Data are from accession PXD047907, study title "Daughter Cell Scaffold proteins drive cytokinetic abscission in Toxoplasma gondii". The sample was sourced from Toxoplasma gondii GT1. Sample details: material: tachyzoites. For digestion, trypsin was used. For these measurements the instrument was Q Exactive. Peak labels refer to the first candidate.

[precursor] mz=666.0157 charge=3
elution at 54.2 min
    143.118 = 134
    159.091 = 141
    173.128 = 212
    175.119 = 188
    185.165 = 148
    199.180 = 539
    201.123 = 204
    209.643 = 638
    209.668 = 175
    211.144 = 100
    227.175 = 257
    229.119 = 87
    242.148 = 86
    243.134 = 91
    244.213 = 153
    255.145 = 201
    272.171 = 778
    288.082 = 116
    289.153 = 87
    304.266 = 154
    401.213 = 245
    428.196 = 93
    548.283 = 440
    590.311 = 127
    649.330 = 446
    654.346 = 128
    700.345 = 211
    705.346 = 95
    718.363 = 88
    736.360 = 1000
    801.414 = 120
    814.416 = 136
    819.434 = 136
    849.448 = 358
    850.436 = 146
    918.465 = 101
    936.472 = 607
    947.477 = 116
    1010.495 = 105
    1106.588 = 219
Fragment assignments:
736.360: y6
272.171: y2
936.472: y8
199.180: a2
649.330: y5
548.283: y4
849.448: y7
227.175: b2
401.213: y3
1106.588: y10
173.128: LS-CO internal
201.123: LS internal
255.145: y2-NH3
175.119: y1
819.434: b8
590.311: b5
801.414: b8-H2O
947.477: b10
918.465: y8-H2O
243.134: LE internal
242.148: AGL internal
Sequence: LLESFASAAGLSLSTFEPR [confident]
Modifications: none
Calculated monoisotopic mass: 1995.0313 Da
Precursor mass error: -3.0 ppm
Matched intensity: 69%
Measured neutral mass: 1995.025 Da